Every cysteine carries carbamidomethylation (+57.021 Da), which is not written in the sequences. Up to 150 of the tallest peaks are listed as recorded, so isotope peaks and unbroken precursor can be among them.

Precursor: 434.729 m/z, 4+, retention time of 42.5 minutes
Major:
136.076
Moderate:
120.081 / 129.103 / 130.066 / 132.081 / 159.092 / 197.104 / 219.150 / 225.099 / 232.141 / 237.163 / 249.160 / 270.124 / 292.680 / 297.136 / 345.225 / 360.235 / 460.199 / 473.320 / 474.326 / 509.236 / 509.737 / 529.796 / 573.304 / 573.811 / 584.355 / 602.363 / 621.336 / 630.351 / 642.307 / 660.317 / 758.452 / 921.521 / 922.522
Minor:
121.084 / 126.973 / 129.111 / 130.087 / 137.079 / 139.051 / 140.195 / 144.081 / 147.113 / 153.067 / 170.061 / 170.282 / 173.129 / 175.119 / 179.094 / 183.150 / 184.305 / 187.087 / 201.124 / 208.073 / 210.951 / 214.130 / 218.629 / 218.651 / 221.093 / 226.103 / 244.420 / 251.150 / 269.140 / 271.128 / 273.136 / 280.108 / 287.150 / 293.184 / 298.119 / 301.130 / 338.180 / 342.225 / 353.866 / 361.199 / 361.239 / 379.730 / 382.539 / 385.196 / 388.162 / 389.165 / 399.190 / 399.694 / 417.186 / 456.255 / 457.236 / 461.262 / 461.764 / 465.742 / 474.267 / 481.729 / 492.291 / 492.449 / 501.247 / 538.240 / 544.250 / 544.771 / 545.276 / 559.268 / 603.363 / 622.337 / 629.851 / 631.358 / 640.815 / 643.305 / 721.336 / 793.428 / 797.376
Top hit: QWYLSHYGVELGRK
Conf.: 0.99
Elemental formula: C81H118N22O21
Matched intensity: 63%
Bond coverage: 9 of 13
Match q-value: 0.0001
From protein: Small ribosomal subunit protein eS8z (RPS8A, Q93VG5)
Residues: 112-125
Measured neutral mass: 1734.887 Da
Stretches of unproven order: Q1-Y3, G8-V9, G12-R13
Peak annotations:
- y1-18, 129.103
- y1-17, 130.087
- imm(Y), 136.076
- imm(Y) iso1, 137.079
- y1, 147.113
- imm(W), 159.092
- int LS-28, 173.129
- int SH-28, 197.104
- int LS, 201.124
- int GR, 214.130
- int YG, 221.093
- int SH, 225.099
- int SH iso1, 226.103
- y4^2, 237.163
- int HY-28, 273.136
- a2, 287.150
- y5-18^2, 292.680
- y5-18^2 iso1, 293.184
- b2-18, 297.136
- b2-17, 298.119
- int HY, 301.130
- int LSH, 338.180
- y3-18, 342.225
- y3, 360.235
- y3 iso1, 361.239
- y7^2, 379.730
- y10^3, 382.539
- int SHY, 388.162
- int SHY iso1, 389.165
- b6-18^2, 399.190
- b6-18^2 iso1, 399.694
- int ELGR, 456.255
- b3-18, 460.199
- y8^2, 461.262
- y8^2 iso1, 461.764
- y4, 473.320
- y4 iso1, 474.326
- int YLSH, 501.247
- b8-18^2, 509.236
- b8-18^2 iso1, 509.737
- y9^2, 529.796
- y10^2, 573.304
- y10^2 iso1, 573.811
- y5-18, 584.355
- y5, 602.363
- y5 iso1, 603.363
- y11-17^2, 621.336
- y11^2, 629.851
- b5-18, 660.317
- y7, 758.452
- b6-18, 797.376
- y8, 921.521
- y8 iso1, 922.522

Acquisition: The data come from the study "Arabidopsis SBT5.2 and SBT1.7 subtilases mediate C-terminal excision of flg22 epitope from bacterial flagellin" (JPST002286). Recorded for this sample: organism: Arabidopsis thaliana; strain: Columbia; material: submerged culture medium; genotype: wild type; medium: B5 liquid medium with 1% sucrose; extract: Lys-C/trypsin digest. Digestion protease: trypsin. Fragmentation: HCD; instrument: Q Exactive.